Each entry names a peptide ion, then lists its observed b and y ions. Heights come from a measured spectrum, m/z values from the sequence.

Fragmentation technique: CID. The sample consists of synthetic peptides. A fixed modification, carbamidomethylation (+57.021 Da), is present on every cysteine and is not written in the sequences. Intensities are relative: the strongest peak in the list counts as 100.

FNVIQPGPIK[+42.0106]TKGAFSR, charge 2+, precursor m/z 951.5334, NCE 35
361.187 10 b3
409.219 2 y3
474.271 4 b4
480.257 1 y4
537.278 4 y5
568.827 2 b10^2+
573.835 4 y10^2+
602.330 6 b5
650.872 19 y12^2+
665.373 2 y6
699.382 1 b6
714.902 3 y13^2+
747.427 1 b14^2+
756.404 1 b7
766.421 10 y7
771.444 3 y14^2+
820.978 4 y15^2+
877.999 1 y16^2+
936.526 4 y8
1136.646 1 b10
1146.663 7 y10
1203.684 8 y11
1300.737 100 y12
1428.796 14 y13
1493.848 1 b14
1541.880 2 y14

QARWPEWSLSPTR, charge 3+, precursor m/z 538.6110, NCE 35
175.119 4 y1
187.113 2 y3^2+
230.629 2 y4^2+
276.167 2 y2
287.171 4 y5^2+
330.687 2 y6^2+
356.204 2 b3
373.219 37 y3
384.693 12 b6^2+
423.727 27 y7^2+
460.251 100 y4
477.733 22 b7^2+
488.248 6 y8^2+
521.249 47 b8^2+
573.336 41 y5
577.791 22 b9^2+
621.307 14 b10^2+
629.814 4 y10^2+
660.367 49 y6
669.833 2 b11^2+
707.865 6 y11^2+
720.357 4 b12^2+
743.383 4 y12^2+
768.379 20 b6
846.447 20 y7
954.458 4 b7

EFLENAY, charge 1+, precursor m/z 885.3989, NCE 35
367.161 3 y3
390.202 5 b3
496.204 6 y4
519.245 7 b4
609.288 9 y5
633.288 13 b5
704.325 100 b6

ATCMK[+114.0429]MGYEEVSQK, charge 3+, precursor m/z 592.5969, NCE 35
173.092 3 b2
275.171 2 y2
333.123 6 b3
353.654 5 b5^2+
360.182 4 y6^2+
362.203 21 y3
419.174 8 b6^2+
441.714 7 y7^2+
447.685 4 b7^2+
461.272 19 y4
464.163 4 b4
470.225 13 y8^2+
529.217 30 b8^2+
535.745 61 y9^2+
656.814 21 y10^2+
658.259 8 b10^2+
706.301 12 b5
707.794 10 b11^2+
719.357 26 y6
722.334 33 y11^2+
802.349 100 y12^2+
815.339 3 b13^2+
837.342 6 b6
852.873 2 y13^2+
882.420 8 y7
894.363 5 b7
939.442 13 y8
1057.426 2 b8
1070.482 3 y9

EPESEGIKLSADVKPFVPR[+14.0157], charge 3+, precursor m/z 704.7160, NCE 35
286.187 1 y2
315.192 7 y5^2+
379.240 6 y6^2+
385.256 3 y3
428.774 30 y7^2+
486.287 3 y8^2+
521.806 1 y9^2+
532.324 4 y4
535.772 4 b10^2+
565.322 5 y10^2+
571.290 1 b11^2+
572.220 1 b5
621.864 7 y11^2+
628.804 3 b12^2+
629.377 100 y5
678.338 2 b13^2+
685.911 13 y12^2+
742.325 6 b7
757.472 9 y6
770.964 14 y14^2+
790.912 2 b15^2+
835.485 4 y15^2+
856.540 1 y7
870.420 2 b8
879.001 4 y16^2+
913.980 1 b17^2+
943.523 4 y17^2+
971.567 1 y8
983.504 4 b9
992.049 1 y18^2+
1129.636 1 y10
1256.600 4 b12

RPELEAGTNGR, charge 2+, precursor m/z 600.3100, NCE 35
175.119 4 y1
232.140 3 y2
252.630 2 y5^2+
254.161 38 b2
313.169 2 b5^2+
346.183 4 y3
348.687 5 b6^2+
352.670 3 y7^2+
377.198 1 b7^2+
383.204 29 b3
409.212 2 y8^2+
427.722 2 b8^2+
447.231 3 y4
484.743 3 b9^2+
496.288 16 b4
504.252 24 y5
513.254 10 b10^2+
522.259 30 y10^2+
575.290 89 y6
625.330 76 b5
696.367 22 b6
704.332 15 y7
753.389 14 b7
817.416 69 y8
854.437 19 b8
946.459 50 y9
968.480 18 b9
1025.501 29 b10
1043.512 100 y10

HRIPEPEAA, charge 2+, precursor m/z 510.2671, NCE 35
294.167 6 b2
317.177 2 b5^2+
365.703 4 b6^2+
387.187 18 y4
407.251 8 b3
430.225 37 b7^2+
441.738 2 y8^2+
465.743 100 b8^2+
613.283 6 y6
633.347 27 b5
726.367 5 y7
859.442 5 b7

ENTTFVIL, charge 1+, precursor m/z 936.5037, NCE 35
446.188 3 b4
491.323 3 y4
592.370 3 y5
593.257 12 b5
692.325 67 b6
693.418 6 y6
805.409 100 b7

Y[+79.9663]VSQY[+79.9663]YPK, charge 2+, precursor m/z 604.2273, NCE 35
244.166 9 y2
343.105 23 b2
407.229 11 y3
430.137 8 b3
433.178 4 y6^2+
482.712 2 y7^2+
558.196 5 b4
650.259 15 y4
778.317 12 y5
801.226 9 b5
865.349 100 y6
964.289 18 b6
1061.342 3 b7